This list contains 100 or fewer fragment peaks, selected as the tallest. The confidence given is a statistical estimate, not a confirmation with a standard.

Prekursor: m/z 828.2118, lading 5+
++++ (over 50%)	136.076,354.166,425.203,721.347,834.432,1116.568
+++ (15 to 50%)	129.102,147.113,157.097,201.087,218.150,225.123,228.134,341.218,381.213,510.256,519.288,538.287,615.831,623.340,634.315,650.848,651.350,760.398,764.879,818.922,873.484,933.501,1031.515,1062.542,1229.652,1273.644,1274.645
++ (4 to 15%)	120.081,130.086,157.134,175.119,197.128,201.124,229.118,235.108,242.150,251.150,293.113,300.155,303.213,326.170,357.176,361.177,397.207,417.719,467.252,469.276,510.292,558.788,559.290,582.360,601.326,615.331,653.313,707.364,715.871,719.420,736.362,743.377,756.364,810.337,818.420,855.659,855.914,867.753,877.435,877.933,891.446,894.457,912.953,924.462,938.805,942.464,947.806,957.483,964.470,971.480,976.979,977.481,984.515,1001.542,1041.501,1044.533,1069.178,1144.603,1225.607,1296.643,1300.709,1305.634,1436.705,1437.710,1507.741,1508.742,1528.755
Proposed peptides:
- (+43.01)-LALQLHPDRNPDDPQAQEKFQDLGAAYEVLSDSEKR	almost certain, 99%
Modifications: carbamylation on the N-terminus
Formula: C178H278N52O62
Theoretical neutral mass: 4136.0199 Da
Mass error: +0.7 ppm
Matched intensity: 49%
Taxon: Homo sapiens
Observed mass: 4136.023 Da
Order not shown by the fragments: P7-N10, P11-D12, P14-Q15, F20-A25, S33-E34
Peaks accounted for: 721.35 (y6+), 834.43 (y7+), 136.08 (Imm-Y), 760.40 (y14-H2O++), 764.88 (b13++), 933.50 (y8+), 228.13 (b2+), 129.10 (a1+), 1062.54 (y9+), 510.26 (b13+++), 634.32 (y5+), 519.29 (y4+), 341.22 (b3+), 157.10 (b1+), 303.21 (y2+), 361.18 (y6++), 1225.61 (y10+), 293.11 (internal-YE), 971.48 (b26+++), 912.95 (b16++), 417.72 (y7++), 977.48 (b17++ isotope), 719.42 (b6+), 877.93 (b15++ isotope), 175.12 (y1+), 357.18 (internal-QDL), 1041.50 (b18++), 242.15 (internal-LQ), 469.28 (b4+), 964.47 (y17++), 467.25 (y8++), 1528.76 (b13+), 601.33 (b10++), 947.81 (b25+++), 707.36 (b12++), 201.12 (internal-LS), 1296.64 (y11+), 251.15 (internal-LH), 877.44 (b15++), 120.08 (Imm-F), 756.36 (b13-NH3++), 582.36 (b5+), 1044.53 (y9-H2O+), 976.98 (b17++), 229.12 (internal-DL), 235.11 (internal-AY)

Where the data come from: Sampled organism(s): Homo sapiens. Conditions of this sample: clinical group: histologically normal; time: fetal; material: testis; extract: basic reversed-phase peptide fractionation; method: basic reversed-phase fractionation, LTQ Orbitrap Elite; fraction: 07. The protein sample was treated with trypsin for digestion. The experiment used HCD for fragmentation.